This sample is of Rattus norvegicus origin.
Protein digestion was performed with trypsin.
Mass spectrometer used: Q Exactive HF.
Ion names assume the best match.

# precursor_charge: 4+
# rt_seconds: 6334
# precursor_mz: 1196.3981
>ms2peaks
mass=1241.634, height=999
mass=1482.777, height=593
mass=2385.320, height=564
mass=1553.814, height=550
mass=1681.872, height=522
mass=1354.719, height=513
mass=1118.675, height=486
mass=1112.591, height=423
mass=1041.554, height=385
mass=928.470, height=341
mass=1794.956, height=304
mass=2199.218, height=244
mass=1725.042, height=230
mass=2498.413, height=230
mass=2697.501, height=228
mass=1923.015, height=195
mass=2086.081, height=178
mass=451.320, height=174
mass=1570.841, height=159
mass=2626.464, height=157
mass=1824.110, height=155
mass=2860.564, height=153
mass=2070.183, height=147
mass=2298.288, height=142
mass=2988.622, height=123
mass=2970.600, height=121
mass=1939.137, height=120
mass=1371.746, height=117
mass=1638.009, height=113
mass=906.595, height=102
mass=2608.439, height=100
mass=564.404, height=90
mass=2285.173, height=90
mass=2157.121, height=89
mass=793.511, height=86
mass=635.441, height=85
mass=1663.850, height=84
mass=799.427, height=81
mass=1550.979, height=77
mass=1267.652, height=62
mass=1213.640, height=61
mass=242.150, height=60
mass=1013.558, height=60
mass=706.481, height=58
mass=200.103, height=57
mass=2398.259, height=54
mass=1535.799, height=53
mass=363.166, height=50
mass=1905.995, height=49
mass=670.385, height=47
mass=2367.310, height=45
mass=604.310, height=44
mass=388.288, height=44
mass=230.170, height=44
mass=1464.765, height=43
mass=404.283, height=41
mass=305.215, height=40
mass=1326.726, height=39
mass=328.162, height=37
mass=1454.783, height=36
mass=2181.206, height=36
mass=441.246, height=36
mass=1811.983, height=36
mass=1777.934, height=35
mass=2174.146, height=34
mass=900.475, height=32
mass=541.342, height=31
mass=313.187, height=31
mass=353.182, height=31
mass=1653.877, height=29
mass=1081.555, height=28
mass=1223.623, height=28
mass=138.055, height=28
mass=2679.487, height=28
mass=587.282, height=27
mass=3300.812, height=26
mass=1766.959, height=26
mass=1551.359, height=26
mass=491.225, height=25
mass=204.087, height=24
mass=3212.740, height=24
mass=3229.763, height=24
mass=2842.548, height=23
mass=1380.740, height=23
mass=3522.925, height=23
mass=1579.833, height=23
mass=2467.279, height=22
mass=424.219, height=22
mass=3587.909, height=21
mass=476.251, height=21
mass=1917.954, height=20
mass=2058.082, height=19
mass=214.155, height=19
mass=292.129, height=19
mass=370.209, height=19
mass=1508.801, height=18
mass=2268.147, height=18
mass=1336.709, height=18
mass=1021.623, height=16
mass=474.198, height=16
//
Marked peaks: 451.32 -> y1, 564.40 -> y2, 635.44 -> y3, 706.48 -> y4, 793.51 -> y5, 906.60 -> y6, 1021.62 -> y7, 1118.68 -> y8, 1550.98 -> y9, 1638.01 -> y10, 1725.04 -> y11, 1824.11 -> y12, 1939.14 -> y13, 2070.18 -> y14, 2199.22 -> y15, 2298.29 -> y16, 2385.32 -> y17, 2498.41 -> y18, 2626.46 -> y19, 2697.50 -> y20, 2860.56 -> y21, 2988.62 -> y22, 1551.36 -> y23(2+), 3229.76 -> y24, 3300.81 -> y25, 1371.75 -> y32(3+), 404.28 -> b1, 541.34 -> b2, 670.39 -> b3, 799.43 -> b4, 928.47 -> b5, 1041.55 -> b6, 1112.59 -> b7, 1241.63 -> b8, 1354.72 -> b9, 1482.78 -> b10, 1553.81 -> b11, 1681.87 -> b12, 1794.96 -> b13, 1923.02 -> b14, 2086.08 -> b15, 2157.12 -> b16, 2285.17 -> b17, 2398.26 -> b18, 2181.21 -> y15-H2O, 2367.31 -> y17-H2O, 2608.44 -> y19-H2O, 2679.49 -> y20-H2O, 2842.55 -> y21-H2O, 2970.60 -> y22-H2O, 3212.74 -> y24-NH3, 1223.62 -> b8-H2O, 1336.71 -> b9-H2O, 1464.77 -> b10-H2O, 1535.80 -> b11-H2O, 1663.85 -> b12-H2O, 1777.93 -> b13-NH3, 1906.00 -> b14-NH3, 2268.15 -> b17-NH3, 2467.28 -> b19-H2O, 900.48 -> a5, 1013.56 -> a6, 1213.64 -> a8, 1326.73 -> a9, 1454.78 -> a10, 1653.88 -> a12, 1766.96 -> a13, 2058.08 -> a15, 200.10 -> internal-QA, 214.16 -> internal-LQ-CO, 242.15 -> internal-LQ, 292.13 -> internal-QY, 313.19 -> internal-LQA, 328.16 -> internal-QAQ, 363.17 -> internal-QYA, 370.21 -> internal-QIQ, 441.25 -> internal-LQAQ, 476.25 -> internal-IQYA, 491.23 -> internal-QYAQ, 305.22 -> whole tag
Possible peptides:
1. (tmtpro)-VHEEEIAELQAQIQYAQISVEMDVSSK(tmtpro)PDLSAALK(tmtpro) (99%)
Mods: a TMTpro tag on the N-terminus, a TMTpro tag on K27 and a TMTpro tag on K35 | Precursor error: +0.3 ppm | Explained intensity: 94% | Species: Rattus norvegicus | Precursor neutral mass: 4781.563 Da